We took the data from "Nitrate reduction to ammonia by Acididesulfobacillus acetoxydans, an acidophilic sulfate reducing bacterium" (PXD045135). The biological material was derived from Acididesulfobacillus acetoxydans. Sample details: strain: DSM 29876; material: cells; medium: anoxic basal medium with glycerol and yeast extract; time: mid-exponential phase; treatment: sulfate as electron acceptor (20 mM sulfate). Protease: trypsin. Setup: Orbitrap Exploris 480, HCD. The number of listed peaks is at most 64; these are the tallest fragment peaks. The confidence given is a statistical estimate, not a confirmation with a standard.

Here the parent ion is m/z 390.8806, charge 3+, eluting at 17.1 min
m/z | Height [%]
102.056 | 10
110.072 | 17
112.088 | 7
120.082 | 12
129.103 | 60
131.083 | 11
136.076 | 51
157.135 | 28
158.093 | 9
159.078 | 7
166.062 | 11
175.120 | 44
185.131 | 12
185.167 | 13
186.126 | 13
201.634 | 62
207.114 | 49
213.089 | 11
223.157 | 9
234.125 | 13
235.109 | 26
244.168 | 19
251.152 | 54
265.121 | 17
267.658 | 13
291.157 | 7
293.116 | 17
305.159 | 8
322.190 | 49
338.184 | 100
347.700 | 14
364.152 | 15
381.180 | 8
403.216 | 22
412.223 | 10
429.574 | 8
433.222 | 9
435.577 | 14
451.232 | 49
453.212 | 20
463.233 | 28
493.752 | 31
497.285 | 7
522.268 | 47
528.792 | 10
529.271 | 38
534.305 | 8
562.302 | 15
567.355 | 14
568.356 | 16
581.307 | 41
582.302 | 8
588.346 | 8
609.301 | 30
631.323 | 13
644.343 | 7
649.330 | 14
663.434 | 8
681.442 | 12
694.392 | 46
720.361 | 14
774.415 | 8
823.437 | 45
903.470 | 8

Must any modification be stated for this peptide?
No.

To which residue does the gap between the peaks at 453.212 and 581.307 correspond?
The gap comes to 128.095. The residue that fits is lysine (K), residue mass 128.095.

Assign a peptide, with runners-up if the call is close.
LAYEIKDYR (confidence 0.99)

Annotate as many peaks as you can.
y1 +R 175.120
y2 +Y 338.184
y3 +D 453.212
y4 +K 581.307
y4^2 291.157
y5 +I 694.392
y5^2 347.700
y6 +E 823.437
y6^2 412.223
y7^2 +Y 493.752
y8^2 +A 529.271
b2 +LA 185.131
y1-NH3 158.093
y6-H2O^2 403.216
a2 157.135
int. AYE 364.152
imm. E 102.056
imm. R-NH3 112.088
imm. Y 136.076
Looks chimeric with: LHPDVSAEFR (3+, m/z 390.87): b2 251.152, y2 322.190, y3 451.232, b4 463.233, y4 522.268, b5 562.302, y5 609.301, b6 649.330